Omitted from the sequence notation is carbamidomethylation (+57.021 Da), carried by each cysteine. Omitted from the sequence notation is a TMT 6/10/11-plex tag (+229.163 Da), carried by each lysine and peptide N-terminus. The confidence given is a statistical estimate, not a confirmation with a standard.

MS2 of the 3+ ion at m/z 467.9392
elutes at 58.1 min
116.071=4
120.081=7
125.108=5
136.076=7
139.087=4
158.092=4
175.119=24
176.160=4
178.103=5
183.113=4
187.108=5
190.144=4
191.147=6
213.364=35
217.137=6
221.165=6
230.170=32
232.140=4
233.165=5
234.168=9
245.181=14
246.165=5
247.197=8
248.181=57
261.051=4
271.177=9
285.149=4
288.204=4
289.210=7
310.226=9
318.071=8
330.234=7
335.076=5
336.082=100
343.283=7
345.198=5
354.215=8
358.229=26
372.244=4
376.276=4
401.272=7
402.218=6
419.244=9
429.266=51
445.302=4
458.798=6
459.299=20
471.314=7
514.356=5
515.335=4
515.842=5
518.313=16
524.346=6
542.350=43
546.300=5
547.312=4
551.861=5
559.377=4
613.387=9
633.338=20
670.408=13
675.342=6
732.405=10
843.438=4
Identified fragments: 175.119 (y1), 288.204 (y2), 419.244 (y3), 518.313 (y4), 633.338 (y5), 732.405 (y6), 358.229 (b1), 429.266 (b2), 542.350 (b3), 670.408 (b4), 158.092 (y1-17), 271.177 (y2-17), 402.218 (y3-17), 843.438 (y7-17), 330.234 (a1), 401.272 (a2), 514.356 (a3), 230.170 (intact tag)
Ranking:
1. QALQVDVMIR 99%
Elemental formula: C58[13C]4H109N16[15N]O17S
Explained intensity: 39%
Backbone bonds with an ion: 9 of 9
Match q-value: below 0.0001
Measured neutral mass: 1400.796 Da
Order not fixed by the main ion series: none

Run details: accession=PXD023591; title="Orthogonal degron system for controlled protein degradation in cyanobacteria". Sample from Synechococcus elongatus PCC 7942 = FACHB-805. Experimental condition: strain: PCC 7942; method: TMT labelling, nanoLC-MS/MS Q Exactive HF-X, HCD DDA; mixed conditions: uninduced, 2 h induced, 4 h induced degron system (3 replicates each). enzyme=trypsin.